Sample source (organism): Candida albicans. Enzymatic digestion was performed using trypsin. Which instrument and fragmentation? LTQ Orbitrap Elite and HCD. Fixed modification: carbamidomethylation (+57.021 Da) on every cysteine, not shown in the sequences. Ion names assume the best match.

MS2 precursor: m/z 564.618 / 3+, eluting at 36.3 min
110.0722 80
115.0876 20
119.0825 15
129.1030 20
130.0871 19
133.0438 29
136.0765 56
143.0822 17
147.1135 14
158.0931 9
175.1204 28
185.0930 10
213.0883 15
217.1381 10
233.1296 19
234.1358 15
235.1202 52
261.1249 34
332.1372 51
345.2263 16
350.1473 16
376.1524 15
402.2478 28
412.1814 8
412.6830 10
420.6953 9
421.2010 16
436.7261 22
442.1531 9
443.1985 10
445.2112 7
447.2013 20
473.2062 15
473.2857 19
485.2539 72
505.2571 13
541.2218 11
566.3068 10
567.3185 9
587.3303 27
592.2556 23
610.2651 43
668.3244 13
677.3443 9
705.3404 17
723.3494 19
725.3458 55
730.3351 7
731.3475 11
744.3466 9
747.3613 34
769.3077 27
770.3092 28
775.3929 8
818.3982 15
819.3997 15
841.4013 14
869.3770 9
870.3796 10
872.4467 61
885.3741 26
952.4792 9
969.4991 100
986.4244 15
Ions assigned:
147.1135	y1 +K
775.3929	y7
872.4467	y8 +P
436.7261	y8++
969.4991	y9 +P
485.2539	y9++
235.1202	b2 +HP
350.1473	b3 +D
447.2013	b4 +P
610.2651	b5 +Y
723.3494	b6 +I
129.1030	y1-H2O
130.0871	y1-NH3
952.4792	y9-NH3
332.1372	b3-H2O
592.2556	b5-H2O
705.3404	b6-H2O
185.0930	PD-CO internal
213.0883	PD internal
233.1296	PY-CO internal
261.1249	PY internal
376.1524	DPY internal
473.2062	PDPY internal
110.0722	immonium H
133.0438	immonium C(cam)
136.0765	immonium Y
Assignment: HPDPYIPPCRPGGTK
Reliability: 0.99
PTMs: only the fixed ones
Formula: C75H114N22O21S
Calculated monoisotopic mass: 1690.8250 Da
Matched intensity: 58%
Bonds covered: 8 of 14
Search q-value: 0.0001
Source protein: NADH dehydrogenase [ubiquinone] 1 beta subcomplex subunit 9 (CAALFM_C602740WA, A0A1D8PPZ0)
Protein positions: 76-90
Taxon: Candida albicans
Precursor neutral mass: 1690.832 Da
Order not shown by the fragments: H1-P2, C9-T14